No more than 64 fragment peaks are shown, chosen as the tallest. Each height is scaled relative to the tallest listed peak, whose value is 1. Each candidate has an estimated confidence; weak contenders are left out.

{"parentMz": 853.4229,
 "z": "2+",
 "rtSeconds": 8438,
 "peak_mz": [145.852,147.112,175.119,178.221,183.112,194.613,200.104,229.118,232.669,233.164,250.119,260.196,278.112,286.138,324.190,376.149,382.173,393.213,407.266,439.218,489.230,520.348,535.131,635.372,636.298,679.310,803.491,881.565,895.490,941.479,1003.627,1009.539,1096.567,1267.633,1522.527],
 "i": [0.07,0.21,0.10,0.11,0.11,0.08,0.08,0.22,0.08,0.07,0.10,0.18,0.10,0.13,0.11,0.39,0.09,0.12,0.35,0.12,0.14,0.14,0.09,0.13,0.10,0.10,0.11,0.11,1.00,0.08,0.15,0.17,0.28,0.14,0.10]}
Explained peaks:
  147.11 y1
  183.11 a2
  229.12 internal LD
  260.20 y2
  286.14 internal LDG
  324.19 b3
  376.15 internal PYD
  407.27 y3
  439.22 b4
  489.23 internal PYDI
  520.35 y4
  635.37 y5
  636.30 internal PYDIF
  679.31 b7-H2O
  895.49 y7
  1009.54 y8
  1096.57 y9
  1267.63 y11
First choice: [Gln->pyro-Glu]-QVLDGNSNPYDIFLK (0.99)
Elemental formula: C78H116N18O25
Calculated monoisotopic mass: 1704.8359 Da
Intensity explained: 71%
Bond coverage: 10 of 14
Protein: Discoidin domain-containing receptor 2 (DDR2, Q16832)
Taxon: Homo sapiens
Precursor neutral mass: 1704.831 Da
Order not shown by the fragments: Q1-L3, G5-N6, P9-Y10

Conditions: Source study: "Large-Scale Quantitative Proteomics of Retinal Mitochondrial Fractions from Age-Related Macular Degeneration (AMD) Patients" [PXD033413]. Species of origin: Homo sapiens. Sample details: material: retinal pigment epithelium, organelle-enriched fraction; clinical group: early AMD (Minnesota Grading System stage 2). Enzyme: trypsin. Mass spectrometer: Orbitrap Fusion Lumos.